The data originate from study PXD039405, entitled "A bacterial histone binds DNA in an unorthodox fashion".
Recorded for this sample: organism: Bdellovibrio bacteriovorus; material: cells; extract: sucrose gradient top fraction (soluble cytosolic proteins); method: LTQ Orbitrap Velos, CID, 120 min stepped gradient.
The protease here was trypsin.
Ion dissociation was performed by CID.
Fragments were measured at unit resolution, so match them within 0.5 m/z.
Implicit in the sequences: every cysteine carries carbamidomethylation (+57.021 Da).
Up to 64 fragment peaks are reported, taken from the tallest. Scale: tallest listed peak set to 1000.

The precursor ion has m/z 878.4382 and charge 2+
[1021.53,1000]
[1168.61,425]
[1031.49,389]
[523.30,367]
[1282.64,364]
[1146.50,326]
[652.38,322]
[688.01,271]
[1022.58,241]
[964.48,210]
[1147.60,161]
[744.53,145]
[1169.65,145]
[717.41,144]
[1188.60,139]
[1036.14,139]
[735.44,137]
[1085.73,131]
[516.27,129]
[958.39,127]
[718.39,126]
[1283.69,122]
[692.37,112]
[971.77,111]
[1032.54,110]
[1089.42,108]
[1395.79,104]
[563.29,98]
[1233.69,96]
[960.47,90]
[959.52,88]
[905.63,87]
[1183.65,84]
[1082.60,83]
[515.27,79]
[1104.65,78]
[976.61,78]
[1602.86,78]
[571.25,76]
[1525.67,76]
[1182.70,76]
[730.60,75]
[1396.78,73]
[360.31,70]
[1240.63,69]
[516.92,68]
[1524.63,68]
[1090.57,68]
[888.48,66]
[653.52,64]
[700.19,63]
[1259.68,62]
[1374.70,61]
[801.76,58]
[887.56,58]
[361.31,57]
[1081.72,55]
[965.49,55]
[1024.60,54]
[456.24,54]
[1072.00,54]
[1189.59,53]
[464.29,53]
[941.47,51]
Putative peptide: SICLNFGLAQEYQGR
Conf.: 0.90
Close rivals: none found
Modified residues: only the fixed ones
Molecular formula: C76H118N22O24S
Calculated monoisotopic mass: 1754.8410 Da
Matched intensity: 52%
Cleavages seen: 11 of 14
Protein: Glutamine--tRNA ligase (glnS, A0A1Z3N9S1)
Protein positions: 51-65
Taxon: Bdellovibrio bacteriovorus
Annotated peaks: 1021.53 [y9], 1168.61 [y10], 523.30 [y4], 1282.64 [y11], 652.38 [y5], 1022.58 [y9 iso1], 964.48 [y8], 1169.65 [y10 iso1], 717.41 [b6-18], 735.44 [b6], 1283.69 [y11 iso1], 1395.79 [y12], 1233.69 [b11], 905.63 [b8], 1104.65 [b10], 976.61 [b9], 571.25 [b5-17], 1525.67 [b13 iso1], 360.31 [y3], 1524.63 [b13], 888.48 [b8-17], 653.52 [y5 iso1], 887.56 [b8-18], 965.49 [y8 iso1], 456.24 [b4-18]